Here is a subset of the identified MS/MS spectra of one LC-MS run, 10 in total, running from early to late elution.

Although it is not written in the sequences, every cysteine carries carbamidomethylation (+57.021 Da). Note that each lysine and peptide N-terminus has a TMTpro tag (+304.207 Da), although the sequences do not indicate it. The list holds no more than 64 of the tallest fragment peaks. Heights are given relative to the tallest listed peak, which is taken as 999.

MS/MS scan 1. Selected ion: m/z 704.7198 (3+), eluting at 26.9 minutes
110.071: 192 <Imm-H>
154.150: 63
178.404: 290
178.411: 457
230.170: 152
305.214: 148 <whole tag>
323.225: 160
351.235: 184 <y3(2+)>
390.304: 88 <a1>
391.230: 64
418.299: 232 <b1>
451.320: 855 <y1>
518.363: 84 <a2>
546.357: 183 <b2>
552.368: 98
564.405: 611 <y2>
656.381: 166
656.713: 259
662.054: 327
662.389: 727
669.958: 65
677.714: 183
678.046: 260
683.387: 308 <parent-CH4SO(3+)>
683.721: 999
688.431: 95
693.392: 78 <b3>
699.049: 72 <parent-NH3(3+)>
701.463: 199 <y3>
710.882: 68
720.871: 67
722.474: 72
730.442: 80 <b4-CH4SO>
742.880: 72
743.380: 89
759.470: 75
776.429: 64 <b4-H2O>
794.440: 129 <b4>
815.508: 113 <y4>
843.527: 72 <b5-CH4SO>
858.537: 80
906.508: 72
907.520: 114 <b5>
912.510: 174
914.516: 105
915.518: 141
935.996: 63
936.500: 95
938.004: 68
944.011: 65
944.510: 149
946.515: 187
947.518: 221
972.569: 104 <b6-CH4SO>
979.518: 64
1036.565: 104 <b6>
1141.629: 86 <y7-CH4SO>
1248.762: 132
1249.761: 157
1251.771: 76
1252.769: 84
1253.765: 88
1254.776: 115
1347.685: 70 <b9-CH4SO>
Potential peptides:
* LQM(+15.99)TIENM(+15.99)NHLK | near certain
Mods: oxidation on M3 and oxidation on M8
Precursor error: +0.5 ppm
Share of listed intensity explained: 38%
Bonds covered: 10 of 11
Species: Homo sapiens

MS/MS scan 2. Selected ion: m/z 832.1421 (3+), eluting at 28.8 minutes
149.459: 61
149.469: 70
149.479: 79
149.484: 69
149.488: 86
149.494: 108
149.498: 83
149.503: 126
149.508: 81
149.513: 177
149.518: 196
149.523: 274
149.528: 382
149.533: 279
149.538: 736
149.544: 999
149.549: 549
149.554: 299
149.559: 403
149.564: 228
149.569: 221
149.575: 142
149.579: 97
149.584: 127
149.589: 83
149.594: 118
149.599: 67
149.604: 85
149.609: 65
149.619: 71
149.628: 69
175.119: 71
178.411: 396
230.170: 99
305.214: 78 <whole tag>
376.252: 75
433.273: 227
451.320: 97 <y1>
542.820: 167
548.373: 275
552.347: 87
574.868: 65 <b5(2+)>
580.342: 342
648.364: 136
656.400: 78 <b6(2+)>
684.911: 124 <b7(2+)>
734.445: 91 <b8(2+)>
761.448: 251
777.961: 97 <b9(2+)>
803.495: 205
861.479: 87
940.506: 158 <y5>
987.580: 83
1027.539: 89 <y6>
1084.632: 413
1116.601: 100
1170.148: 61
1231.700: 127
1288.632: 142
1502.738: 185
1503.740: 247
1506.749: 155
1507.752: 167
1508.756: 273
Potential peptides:
* NKPTVYGVSPNYDK | very likely
Mods: only the fixed ones
Precursor error: -0.2 ppm
Share of listed intensity explained: 8%
Bonds covered: 6 of 13
Species: Homo sapiens
Probable second peptide in the scan: QFPPSPSAPK, 2+, precursor 832.48. Ions: 548.373 (y2), 580.342 (b2), 803.495 (y5), 861.479 (b5), 987.580 (y7), 1084.632 (y8), 1116.601 (b8), 1231.700 (y9)

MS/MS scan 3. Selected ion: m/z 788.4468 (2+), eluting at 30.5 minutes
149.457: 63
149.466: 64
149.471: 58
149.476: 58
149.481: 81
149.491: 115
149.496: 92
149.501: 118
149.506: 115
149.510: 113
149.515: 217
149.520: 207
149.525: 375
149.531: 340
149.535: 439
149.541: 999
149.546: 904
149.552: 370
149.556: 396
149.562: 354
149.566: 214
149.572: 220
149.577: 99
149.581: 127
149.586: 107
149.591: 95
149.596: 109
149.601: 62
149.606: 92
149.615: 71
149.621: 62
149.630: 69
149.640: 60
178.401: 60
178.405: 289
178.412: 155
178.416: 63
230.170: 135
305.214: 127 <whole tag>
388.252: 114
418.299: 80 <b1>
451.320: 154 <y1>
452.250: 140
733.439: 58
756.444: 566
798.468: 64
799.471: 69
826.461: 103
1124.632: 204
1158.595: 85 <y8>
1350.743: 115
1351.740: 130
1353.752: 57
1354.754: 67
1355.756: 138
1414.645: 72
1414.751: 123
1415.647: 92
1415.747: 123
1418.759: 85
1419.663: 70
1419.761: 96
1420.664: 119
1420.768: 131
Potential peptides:
* IAEGFSESK | very likely
Mods: only the fixed ones
Precursor error: -0.7 ppm
Share of listed intensity explained: 4%
Bonds covered: 2 of 8
Species: Homo sapiens

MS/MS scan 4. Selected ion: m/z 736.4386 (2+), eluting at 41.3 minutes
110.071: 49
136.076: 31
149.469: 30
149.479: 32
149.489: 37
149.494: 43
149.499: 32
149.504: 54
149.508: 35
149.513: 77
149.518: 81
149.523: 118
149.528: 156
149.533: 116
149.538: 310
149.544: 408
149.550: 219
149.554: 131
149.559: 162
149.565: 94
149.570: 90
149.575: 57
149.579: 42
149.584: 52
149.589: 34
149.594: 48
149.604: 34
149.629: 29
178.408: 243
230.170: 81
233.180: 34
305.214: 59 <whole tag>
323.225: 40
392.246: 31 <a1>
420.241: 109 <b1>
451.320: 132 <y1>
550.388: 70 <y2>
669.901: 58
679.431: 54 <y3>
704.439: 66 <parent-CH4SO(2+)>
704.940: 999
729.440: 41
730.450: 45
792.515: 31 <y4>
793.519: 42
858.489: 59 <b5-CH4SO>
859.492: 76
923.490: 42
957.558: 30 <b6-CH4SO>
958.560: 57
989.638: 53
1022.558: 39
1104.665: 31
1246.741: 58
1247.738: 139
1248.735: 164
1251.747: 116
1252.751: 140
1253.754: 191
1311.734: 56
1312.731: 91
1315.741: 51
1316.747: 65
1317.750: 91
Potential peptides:
* DM(+15.99)LLEVK | very likely
Mods: oxidation on M2
Precursor error: +0.9 ppm
Share of listed intensity explained: 10%
Bonds covered: 5 of 6
Species: Homo sapiens

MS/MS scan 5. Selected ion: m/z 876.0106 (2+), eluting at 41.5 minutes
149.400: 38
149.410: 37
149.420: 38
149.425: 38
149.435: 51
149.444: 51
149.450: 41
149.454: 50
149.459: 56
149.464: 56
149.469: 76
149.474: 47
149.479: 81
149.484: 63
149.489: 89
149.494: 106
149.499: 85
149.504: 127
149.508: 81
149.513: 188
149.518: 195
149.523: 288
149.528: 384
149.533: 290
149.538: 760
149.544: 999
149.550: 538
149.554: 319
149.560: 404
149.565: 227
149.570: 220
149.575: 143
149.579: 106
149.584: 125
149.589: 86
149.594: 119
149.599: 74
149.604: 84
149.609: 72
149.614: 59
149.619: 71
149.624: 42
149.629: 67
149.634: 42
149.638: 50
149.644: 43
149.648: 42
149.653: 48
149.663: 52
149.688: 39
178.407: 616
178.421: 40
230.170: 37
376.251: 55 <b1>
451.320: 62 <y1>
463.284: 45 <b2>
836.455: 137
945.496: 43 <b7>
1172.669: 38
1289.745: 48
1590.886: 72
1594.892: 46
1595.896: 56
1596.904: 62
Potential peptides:
* ASPQAADLLEK | very likely
Mods: only the fixed ones
Precursor error: -3.2 ppm
Share of listed intensity explained: 2%
Bonds covered: 4 of 10
Species: Homo sapiens

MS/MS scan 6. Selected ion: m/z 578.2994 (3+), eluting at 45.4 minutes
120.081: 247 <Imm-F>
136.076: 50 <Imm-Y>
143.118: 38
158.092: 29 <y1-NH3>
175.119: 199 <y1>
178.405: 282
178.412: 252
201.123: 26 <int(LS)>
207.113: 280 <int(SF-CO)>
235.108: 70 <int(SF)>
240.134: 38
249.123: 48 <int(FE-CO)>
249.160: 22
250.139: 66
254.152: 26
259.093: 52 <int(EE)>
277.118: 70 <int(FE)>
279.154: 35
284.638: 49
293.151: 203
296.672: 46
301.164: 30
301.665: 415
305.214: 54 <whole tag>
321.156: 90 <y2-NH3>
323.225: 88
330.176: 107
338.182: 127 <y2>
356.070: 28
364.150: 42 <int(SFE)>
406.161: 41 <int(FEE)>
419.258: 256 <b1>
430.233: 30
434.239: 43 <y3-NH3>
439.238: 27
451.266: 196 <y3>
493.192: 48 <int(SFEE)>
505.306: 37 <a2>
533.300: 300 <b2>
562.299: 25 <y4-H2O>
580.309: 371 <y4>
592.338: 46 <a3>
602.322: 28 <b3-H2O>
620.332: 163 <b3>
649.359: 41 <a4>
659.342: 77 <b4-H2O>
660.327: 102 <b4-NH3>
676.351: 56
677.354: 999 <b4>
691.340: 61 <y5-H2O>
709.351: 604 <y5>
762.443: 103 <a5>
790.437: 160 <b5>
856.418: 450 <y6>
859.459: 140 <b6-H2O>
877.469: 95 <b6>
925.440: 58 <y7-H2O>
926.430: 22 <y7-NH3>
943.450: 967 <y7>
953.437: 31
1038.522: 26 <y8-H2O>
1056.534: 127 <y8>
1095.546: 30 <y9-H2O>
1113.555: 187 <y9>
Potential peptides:
* NNSGLSFEELYR | near certain
Mods: only the fixed ones
Precursor error: +0.6 ppm
Share of listed intensity explained: 79%
Bonds covered: 11 of 11
Species: Homo sapiens

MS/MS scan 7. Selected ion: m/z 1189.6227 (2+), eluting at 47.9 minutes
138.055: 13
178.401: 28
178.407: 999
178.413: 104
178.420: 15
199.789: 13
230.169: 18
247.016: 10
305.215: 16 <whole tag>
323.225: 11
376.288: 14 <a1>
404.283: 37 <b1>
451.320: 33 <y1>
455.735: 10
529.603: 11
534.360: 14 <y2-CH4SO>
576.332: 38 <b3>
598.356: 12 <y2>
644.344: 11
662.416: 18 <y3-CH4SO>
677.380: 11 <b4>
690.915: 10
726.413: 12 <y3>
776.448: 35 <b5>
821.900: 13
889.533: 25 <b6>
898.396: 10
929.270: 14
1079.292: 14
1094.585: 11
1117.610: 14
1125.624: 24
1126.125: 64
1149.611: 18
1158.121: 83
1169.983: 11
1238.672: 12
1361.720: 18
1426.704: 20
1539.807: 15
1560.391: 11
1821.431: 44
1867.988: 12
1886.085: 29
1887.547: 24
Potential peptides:
* VGDTVLGM(+15.99)ATQCVQM(+15.99)K | very likely
Mods: oxidation on M8 and oxidation on M15
Precursor error: +0.3 ppm
Share of listed intensity explained: 13%
Bonds covered: 8 of 15
Species: Homo sapiens

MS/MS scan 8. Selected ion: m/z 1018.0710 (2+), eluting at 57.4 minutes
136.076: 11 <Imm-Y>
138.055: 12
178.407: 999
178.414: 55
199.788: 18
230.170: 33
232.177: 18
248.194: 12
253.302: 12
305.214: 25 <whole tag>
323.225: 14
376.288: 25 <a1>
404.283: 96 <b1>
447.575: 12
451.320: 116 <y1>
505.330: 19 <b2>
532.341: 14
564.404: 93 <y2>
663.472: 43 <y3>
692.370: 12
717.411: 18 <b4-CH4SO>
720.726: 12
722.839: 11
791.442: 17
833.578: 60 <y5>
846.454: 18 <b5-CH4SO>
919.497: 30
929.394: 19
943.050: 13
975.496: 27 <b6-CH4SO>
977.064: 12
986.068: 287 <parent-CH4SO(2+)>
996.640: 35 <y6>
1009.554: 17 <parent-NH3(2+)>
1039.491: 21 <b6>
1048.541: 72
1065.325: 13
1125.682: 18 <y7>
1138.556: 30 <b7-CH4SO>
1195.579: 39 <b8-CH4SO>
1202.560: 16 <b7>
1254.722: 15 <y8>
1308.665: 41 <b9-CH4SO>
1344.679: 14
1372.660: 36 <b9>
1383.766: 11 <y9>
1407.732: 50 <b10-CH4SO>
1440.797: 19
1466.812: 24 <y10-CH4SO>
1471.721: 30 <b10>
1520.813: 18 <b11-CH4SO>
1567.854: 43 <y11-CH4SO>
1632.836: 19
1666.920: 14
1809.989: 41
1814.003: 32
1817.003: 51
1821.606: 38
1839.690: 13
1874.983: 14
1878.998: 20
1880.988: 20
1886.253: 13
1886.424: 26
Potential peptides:
* VTM(+15.99)EEEYGLVLK | near certain
Mods: oxidation on M3
Precursor error: +3.4 ppm
Share of listed intensity explained: 42%
Bonds covered: 10 of 11
Species: Homo sapiens

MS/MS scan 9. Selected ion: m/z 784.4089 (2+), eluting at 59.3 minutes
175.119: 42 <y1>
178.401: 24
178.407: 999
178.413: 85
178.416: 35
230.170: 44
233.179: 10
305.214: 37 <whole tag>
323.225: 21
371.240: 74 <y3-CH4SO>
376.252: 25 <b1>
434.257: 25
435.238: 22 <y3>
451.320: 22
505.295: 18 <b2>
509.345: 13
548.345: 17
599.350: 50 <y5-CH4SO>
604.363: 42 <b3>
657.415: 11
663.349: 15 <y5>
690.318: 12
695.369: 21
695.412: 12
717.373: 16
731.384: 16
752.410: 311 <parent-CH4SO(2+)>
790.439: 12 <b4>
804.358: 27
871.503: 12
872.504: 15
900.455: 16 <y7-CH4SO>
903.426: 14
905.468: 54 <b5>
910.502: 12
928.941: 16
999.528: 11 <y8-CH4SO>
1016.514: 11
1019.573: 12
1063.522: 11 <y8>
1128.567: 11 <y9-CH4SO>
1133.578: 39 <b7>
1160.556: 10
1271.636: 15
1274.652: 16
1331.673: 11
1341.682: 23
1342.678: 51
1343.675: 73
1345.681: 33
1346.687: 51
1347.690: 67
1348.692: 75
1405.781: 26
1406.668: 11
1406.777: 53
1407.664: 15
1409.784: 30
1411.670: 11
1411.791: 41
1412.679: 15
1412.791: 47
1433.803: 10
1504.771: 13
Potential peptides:
* AEVWDLDM(+15.99)LR | very likely
Mods: oxidation on M8
Precursor error: -0.3 ppm
Share of listed intensity explained: 26%
Bonds covered: 7 of 9
Species: Homo sapiens

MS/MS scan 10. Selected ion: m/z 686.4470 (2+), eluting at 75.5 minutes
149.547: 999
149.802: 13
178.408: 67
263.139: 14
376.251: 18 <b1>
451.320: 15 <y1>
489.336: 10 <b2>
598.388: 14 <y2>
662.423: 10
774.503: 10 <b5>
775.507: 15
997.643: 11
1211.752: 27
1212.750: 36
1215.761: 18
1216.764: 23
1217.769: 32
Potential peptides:
* ALTALFK | very likely
Mods: only the fixed ones
Precursor error: +0.9 ppm
Share of listed intensity explained: 5%
Bonds covered: 4 of 6
Species: Homo sapiens

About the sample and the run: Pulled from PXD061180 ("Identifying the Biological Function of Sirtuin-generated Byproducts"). Sample source (organism): Homo sapiens. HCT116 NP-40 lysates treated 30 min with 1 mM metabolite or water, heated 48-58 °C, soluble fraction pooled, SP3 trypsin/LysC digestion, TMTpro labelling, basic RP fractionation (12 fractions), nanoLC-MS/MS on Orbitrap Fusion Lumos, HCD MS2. Digest: trypsin. Peptides were fragmented with HCD and the spectra were recorded on Orbitrap Fusion Lumos.